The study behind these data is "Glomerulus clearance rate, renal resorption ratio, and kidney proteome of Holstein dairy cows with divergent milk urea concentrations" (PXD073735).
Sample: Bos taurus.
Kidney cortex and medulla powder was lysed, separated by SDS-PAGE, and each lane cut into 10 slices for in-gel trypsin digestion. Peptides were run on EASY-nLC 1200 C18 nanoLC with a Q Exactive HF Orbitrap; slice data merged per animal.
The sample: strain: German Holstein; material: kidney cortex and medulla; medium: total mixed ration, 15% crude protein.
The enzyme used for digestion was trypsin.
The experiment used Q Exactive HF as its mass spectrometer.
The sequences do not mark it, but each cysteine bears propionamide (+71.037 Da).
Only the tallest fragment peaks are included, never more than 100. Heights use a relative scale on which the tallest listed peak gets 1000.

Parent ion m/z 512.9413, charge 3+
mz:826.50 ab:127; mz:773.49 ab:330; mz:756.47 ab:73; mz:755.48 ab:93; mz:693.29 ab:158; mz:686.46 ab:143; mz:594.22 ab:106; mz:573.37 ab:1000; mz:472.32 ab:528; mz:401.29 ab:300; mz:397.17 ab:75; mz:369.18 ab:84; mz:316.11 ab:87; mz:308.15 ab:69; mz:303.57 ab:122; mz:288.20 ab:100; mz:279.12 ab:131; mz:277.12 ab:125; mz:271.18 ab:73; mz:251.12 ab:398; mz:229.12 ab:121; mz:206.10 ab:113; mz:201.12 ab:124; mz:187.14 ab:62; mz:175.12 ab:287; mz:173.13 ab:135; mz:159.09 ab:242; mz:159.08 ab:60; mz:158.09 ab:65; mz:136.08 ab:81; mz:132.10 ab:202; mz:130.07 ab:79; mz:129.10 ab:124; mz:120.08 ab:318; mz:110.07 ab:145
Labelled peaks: y1+ +R 175.12 | y2+ +L 288.20 | y3+ +I 401.29 | y4+ +A 472.32 | y5+ +T 573.37 | y6+ +L 686.46 | y7+ +S 773.49 | b2+ +MF 279.12 | b5+ +EGE 594.22 | b6+ +V 693.29 | y1-NH3+ 158.09 | y2-NH3+ 271.18 | y7-H2O+ 755.48 | y7-NH3+ 756.47 | a2+ 251.12 | internal-AS 159.08 | internal-SL-CO 173.13 | internal-SL 201.12 | internal-EV 229.12 | internal-FE 277.12 | internal-EGE 316.11 | immonium F 120.08
Likeliest peptide: MFEGEVASLTAILR
Certainty: 99%
Close rivals: -
Calculated mass: 1535.8018 Da
Precursor error: +0.2 ppm
Explained intensity: 76%
Bonds covered: 10 of 13
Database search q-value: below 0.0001
Organism: Bos taurus